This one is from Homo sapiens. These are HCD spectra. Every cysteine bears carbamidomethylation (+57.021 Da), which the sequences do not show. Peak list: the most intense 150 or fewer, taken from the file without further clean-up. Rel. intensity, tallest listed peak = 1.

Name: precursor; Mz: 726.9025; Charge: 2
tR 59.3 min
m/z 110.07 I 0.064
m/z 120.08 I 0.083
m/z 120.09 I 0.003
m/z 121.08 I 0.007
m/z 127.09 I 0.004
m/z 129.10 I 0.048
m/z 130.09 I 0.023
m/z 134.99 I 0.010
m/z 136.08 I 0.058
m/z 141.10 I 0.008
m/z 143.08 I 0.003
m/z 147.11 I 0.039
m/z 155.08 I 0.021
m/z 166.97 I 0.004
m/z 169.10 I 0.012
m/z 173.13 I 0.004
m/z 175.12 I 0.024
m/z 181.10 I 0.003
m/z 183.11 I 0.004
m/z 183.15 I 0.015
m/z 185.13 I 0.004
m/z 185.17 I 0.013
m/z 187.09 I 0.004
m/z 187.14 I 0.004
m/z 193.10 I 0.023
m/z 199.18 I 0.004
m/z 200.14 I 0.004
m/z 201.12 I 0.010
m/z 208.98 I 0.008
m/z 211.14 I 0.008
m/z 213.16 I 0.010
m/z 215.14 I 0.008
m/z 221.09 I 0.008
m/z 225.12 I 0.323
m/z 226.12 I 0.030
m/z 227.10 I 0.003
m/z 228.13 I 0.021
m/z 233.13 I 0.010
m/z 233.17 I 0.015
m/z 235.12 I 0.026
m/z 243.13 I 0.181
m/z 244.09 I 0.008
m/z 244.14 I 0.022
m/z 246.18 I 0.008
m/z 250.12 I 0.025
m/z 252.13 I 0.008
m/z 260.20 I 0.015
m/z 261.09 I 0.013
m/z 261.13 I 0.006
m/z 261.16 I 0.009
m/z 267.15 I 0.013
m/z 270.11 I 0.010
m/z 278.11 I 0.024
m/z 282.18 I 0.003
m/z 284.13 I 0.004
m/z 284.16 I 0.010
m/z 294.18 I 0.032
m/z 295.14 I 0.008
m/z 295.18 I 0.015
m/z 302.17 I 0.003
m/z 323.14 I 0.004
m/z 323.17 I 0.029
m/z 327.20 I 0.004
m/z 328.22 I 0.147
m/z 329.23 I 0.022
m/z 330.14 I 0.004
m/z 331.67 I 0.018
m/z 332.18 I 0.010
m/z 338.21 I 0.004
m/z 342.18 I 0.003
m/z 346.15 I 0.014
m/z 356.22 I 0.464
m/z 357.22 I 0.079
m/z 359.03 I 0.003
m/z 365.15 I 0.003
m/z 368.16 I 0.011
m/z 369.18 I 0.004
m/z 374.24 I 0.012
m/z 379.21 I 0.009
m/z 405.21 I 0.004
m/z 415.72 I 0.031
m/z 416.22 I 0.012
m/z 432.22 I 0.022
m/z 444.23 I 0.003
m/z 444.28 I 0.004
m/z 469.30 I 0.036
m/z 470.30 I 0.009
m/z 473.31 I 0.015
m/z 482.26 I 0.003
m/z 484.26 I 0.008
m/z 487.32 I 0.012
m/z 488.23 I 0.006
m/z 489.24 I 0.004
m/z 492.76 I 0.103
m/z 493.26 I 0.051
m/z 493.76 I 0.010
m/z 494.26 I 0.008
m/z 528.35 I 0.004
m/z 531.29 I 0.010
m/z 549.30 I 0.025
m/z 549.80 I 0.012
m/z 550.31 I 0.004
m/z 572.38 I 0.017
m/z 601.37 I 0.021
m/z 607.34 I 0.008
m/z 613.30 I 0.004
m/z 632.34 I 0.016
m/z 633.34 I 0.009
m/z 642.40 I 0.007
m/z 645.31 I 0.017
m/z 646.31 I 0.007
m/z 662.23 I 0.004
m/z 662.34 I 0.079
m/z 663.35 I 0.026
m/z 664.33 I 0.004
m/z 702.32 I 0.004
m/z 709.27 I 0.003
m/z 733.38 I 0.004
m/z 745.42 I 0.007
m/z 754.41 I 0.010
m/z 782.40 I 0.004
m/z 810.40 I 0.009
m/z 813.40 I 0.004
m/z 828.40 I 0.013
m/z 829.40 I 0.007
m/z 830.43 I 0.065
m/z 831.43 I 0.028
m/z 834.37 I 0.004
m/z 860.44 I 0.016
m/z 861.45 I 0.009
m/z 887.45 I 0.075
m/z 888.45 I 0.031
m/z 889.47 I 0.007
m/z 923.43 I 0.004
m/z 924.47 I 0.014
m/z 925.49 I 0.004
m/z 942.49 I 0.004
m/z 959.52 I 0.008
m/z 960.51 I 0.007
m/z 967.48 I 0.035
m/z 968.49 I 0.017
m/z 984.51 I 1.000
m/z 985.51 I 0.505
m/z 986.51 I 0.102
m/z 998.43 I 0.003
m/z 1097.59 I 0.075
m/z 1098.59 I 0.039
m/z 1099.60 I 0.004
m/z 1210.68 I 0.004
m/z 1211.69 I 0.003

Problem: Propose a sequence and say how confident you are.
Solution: [Acetyl]-TVILPGPAPWGFR
Confidence: firm

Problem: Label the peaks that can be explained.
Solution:
984.51 → y9
985.51 → y9 isotope
356.22 → b3
225.12 → b2-H2O
243.13 → b2
328.22 → a3
492.76 → y9++
986.51 → y9 2nd isotope
120.08 → imm. F
357.22 → b3 isotope
662.34 → y5
887.45 → y8
1097.59 → y10
830.43 → y7
493.26 → y9++ isotope
1098.59 → y10 isotope
469.30 → b4
967.48 → y9-NH3
888.45 → y8 isotope
415.72 → y7++
226.12 → b2-H2O isotope
323.17 → int(PGPA)
831.43 → y7 isotope
663.35 → y5 isotope
549.30 → y10++
175.12 → y1
329.23 → a3 isotope
244.14 → b2 isotope
155.08 → int(PG)
645.31 → y5-NH3
968.49 → y9-NH3 isotope
183.15 → int(LP-CO)
185.17 → int(VI-CO)
169.10 → int(PA)
549.80 → y10++ isotope
416.22 → y7++ isotope
213.16 → int(VI)
493.76 → y9++ 2nd isotope
470.30 → b4 isotope
379.21 → y3
211.14 → int(LP)
215.14 → a2
494.26 → y9++ 3rd isotope
141.10 → int(PA-CO)
252.13 → int(PGP)
121.08 → imm. F isotope
646.31 → y5-NH3 isotope
813.40 → y7-NH3
338.21 → b3-H2O
127.09 → int(PG-CO)
1210.68 → y11
1099.60 → y10 2nd isotope
733.38 → y6
550.31 → y10++ 2nd isotope
444.23 → y8++
1211.69 → y11 isotope

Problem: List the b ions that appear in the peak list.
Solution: b2, b3 and b4.

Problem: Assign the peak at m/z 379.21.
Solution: The m/z 379.21 peak is y3, meaning the last 3 residues (GFR), charge 1+.